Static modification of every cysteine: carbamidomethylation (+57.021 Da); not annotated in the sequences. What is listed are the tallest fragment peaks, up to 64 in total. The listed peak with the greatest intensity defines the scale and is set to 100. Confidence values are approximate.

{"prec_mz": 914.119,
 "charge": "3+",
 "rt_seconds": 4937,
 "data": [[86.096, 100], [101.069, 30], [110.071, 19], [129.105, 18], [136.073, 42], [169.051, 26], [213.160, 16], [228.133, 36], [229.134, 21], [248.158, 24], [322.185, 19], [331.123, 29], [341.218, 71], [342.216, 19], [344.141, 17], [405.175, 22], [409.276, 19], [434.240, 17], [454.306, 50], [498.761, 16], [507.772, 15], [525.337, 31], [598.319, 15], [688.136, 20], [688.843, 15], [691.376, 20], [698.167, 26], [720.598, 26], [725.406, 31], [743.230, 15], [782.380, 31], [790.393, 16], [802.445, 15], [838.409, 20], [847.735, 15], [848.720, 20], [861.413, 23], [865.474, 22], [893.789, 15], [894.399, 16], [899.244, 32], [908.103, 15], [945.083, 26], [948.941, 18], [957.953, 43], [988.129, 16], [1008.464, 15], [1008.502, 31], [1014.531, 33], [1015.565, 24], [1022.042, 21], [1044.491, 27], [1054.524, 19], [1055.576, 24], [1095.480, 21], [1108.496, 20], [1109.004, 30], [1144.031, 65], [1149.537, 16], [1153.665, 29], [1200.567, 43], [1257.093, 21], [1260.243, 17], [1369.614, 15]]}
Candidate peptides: {"GGLLIAEATGVSDTAQGYPDTPGIWTK + a sodium ion in place of a proton (+21.982 Da) (site open)": 0.40}
Peaks accounted for: 248.158 is y2 | 434.240 is y3 | 802.445 is y7 | 1014.531 is y9 | 507.772 is y9 2+ | 957.953 is y18 2+ | 1008.464 is y19 2+ | 1108.496 is y21 2+ | 1144.031 is y22 2+ | 1200.567 is y23 2+ | 1257.093 is y24 2+ | 838.409 is y24 3+ | 228.133 is b3 | 341.218 is b4 | 454.306 is b5 | 525.337 is b6 | 725.406 is b8 | 498.761 is y9-H2O 2+ | 948.941 is y18-H2O 2+ | 865.474 is b10-H2O | 908.103 is parent-H2O 3+ | 86.096 is L/I immonium | 1109.004 is y21 2+ 13C

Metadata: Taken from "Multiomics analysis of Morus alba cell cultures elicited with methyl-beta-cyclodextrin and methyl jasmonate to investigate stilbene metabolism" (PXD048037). The material is from Morus alba. Recorded for this sample: material: suspension culture cells; extract: total protein, phenol extraction, tryptic digest; treatment: control (unelicited); time: 72 h. Proteolysis: trypsin. Fragmentation by CID; spectra measured on 6550 iFunnel Q-TOF LC/MS.